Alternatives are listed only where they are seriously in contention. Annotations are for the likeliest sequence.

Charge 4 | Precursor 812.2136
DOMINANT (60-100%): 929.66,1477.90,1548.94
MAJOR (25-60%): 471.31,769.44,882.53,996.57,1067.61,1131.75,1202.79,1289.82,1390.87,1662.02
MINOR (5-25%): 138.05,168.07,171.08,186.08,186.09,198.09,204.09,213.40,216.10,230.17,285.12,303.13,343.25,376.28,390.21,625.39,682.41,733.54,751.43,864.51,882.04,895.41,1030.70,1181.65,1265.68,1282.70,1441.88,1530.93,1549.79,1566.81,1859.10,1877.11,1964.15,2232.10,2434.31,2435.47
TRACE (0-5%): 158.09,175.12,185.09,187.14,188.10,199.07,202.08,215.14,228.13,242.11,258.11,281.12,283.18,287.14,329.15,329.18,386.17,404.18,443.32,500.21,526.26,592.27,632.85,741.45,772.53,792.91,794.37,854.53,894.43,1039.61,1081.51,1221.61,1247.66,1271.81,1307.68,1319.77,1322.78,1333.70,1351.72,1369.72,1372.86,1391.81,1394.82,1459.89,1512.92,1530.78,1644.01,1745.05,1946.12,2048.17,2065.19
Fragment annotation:
376.28  y1
733.54  y2
929.66  y4
1030.70  y5
1131.75  y6
1202.79  y7
1289.82  y8
1390.87  y9
1477.90  y10
1548.94  y11
1662.02  y12
882.04  y13 2+
1877.11  y14
1964.15  y15
2065.19  y16
343.25  b1
471.31  b2
625.39  b4
682.41  b5
769.44  b6
882.53  b7
996.57  b8
1067.61  b9
1181.65  b10
1282.70  b11
1369.72  b12
1271.81  y8-H2O
1372.86  y9-H2O
1459.89  y10-H2O
1530.93  y11-H2O
1644.01  y12-H2O
1745.05  y13-H2O
1859.10  y14-H2O
1946.12  y15-H2O
2048.17  y16-NH3
751.43  b6-H2O
864.51  b7-H2O
1265.68  b11-NH3
1351.72  b12-H2O
1566.81  b14-H2O
443.32  a2
741.45  a6
854.53  a7
1039.61  a9
158.09  internal-NA-CO
186.09  internal-NA
187.14  internal-TI-CO
188.10  internal-NT-CO
198.09  internal-NT-H2O
202.08  internal-SN
215.14  internal-TI
216.10  internal-NT
228.13  internal-LN
285.12  internal-NTS-H2O
287.14  internal-ANT
303.13  internal-NTS
329.18  internal-NTI
404.18  internal-TSNT
526.26  internal-PGGSLN
230.17  tag ion
Matches:
1. (tmt)-LQPGGSLNANTSNTIASTSATTPVK(tmt)K(tmt)	99%
Modified residues: a TMT 6/10/11-plex tag on the N-terminus, a TMT 6/10/11-plex tag on K25 and a TMT 6/10/11-plex tag on K26 | Molecular formula: C131[13C]12H244N35[15N]3O46 | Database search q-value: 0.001 | From protein: Sciellin (SCEL, O95171) | Location: 133-158 | Taxon: Homo sapiens | Precursor neutral mass: 3244.825 Da

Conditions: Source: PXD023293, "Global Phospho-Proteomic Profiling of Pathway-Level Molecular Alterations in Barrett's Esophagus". The sample derives from Homo sapiens. Biopsies lysed in 8 M urea, homogenized, reduced/alkylated, trypsin digested, TMT-11plex labelled and pooled; offline reverse-phase fractionation (discovery cohort); TiO2 phosphopeptide enrichment; Easy nLC 1200 nanoflow LC on Q Exactive HF-X, HCD; MaxQuant search. Proteins were cut into peptides with trypsin. Analysis was carried out on Q Exactive HF-X. The software merged each recognised isotope cluster into one peak at charge 1.